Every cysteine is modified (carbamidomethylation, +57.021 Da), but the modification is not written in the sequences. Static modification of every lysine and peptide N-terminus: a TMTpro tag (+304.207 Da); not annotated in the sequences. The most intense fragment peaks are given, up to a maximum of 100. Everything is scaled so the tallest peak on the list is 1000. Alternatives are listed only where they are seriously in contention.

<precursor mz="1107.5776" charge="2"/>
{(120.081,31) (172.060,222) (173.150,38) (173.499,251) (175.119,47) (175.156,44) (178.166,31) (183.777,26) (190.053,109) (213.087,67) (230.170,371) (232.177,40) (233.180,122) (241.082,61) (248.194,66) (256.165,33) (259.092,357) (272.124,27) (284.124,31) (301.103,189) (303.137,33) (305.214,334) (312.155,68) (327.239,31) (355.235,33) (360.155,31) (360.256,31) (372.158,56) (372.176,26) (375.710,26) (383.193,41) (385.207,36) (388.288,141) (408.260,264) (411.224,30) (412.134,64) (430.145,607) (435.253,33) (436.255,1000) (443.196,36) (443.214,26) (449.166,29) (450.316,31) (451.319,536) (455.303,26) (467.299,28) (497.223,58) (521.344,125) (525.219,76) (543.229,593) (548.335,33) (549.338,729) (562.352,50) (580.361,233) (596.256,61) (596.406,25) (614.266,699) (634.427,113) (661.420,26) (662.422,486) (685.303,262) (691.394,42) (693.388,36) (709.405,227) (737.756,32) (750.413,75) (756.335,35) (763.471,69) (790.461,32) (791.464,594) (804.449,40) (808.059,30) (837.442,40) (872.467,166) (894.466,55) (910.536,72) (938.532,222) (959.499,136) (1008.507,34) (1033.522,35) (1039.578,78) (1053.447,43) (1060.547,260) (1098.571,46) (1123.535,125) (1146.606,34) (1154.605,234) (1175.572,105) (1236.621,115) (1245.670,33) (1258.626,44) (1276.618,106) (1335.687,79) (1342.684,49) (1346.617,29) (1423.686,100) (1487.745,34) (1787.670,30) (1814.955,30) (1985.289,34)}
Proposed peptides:
* MLLEFTDTSYEEK: 99%
Modified residues: only the fixed ones
Calculated monoisotopic mass: 2213.1423 Da
Precursor error: -0.7 ppm
Residues whose order the peaks leave open: none
Peaks accounted for: imm F at 120.081, internal EE-H2O at 241.082, internal EE at 259.092, whole tag at 305.214, a1 at 408.260, b1 at 436.255, y1 at 451.319, a2 at 521.344, b2 at 549.338, y2-H2O at 562.352, y2 at 580.361, a3 at 634.427, b3 at 662.422, y3-H2O at 691.394, y3 at 709.405, a4 at 763.471, b4 at 791.464, y4 at 872.467, a5 at 910.536, b5 at 938.532, y5 at 959.499, b6 at 1039.578, y6 at 1060.547, precursor-H2O++ at 1098.571, b7 at 1154.605, y7 at 1175.572, y8 at 1276.618, b9 at 1342.684, y9 at 1423.686, b10-H2O at 1487.745

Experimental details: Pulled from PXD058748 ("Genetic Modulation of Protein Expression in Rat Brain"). Sample organism: Rattus norvegicus. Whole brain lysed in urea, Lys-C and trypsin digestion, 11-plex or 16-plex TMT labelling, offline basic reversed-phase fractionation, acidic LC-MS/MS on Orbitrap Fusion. Experimental condition: material: whole brain. The digestion used trypsin. Note that the data were acquired on Orbitrap Fusion with HCD fragmentation.